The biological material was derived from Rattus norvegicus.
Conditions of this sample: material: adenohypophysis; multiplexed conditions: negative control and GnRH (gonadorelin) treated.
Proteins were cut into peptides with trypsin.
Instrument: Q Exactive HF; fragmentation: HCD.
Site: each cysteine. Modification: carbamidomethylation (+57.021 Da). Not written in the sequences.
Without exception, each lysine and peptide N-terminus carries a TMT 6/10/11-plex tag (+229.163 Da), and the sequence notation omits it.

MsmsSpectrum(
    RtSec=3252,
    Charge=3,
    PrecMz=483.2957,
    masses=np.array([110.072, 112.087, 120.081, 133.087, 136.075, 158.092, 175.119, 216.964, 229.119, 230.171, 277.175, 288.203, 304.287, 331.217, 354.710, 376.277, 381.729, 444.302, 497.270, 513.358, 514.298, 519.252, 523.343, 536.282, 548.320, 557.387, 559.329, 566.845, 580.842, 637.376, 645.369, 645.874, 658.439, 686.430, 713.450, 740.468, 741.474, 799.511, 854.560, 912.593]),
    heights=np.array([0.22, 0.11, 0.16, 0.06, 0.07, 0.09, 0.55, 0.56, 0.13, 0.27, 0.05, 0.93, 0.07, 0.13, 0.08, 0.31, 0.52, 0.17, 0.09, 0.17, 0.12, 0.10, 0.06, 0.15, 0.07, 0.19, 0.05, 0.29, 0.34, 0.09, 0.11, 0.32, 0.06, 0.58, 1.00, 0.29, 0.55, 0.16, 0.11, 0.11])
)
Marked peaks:
  175.119 y1 +R
  288.203 y2 +L
  536.282 y4 +PE(+21.98)
  381.729 y6++ +LI
  559.329 y9++ +LLE
  331.217 b1 +T
  444.302 b2 +L
  557.387 b3 +L
  686.430 b4 +E
  799.511 b5 +L
  912.593 b6 +I
  158.092 y1-NH3
  519.252 y4-NH3
  658.439 a4
  112.087 immonium R-NH3
  230.171 whole tag
Assignment: TLLELIPELR with a sodium ion in place of a proton (+21.982 Da); the site is not settled 90%
Source protein: Leucine-rich PPR motif-containing protein, mitochondrial (Lrpprc, Q5SGE0)
Position in protein: 1304-1313
Taxon: Rattus norvegicus
Precursor neutral mass: 1446.865 Da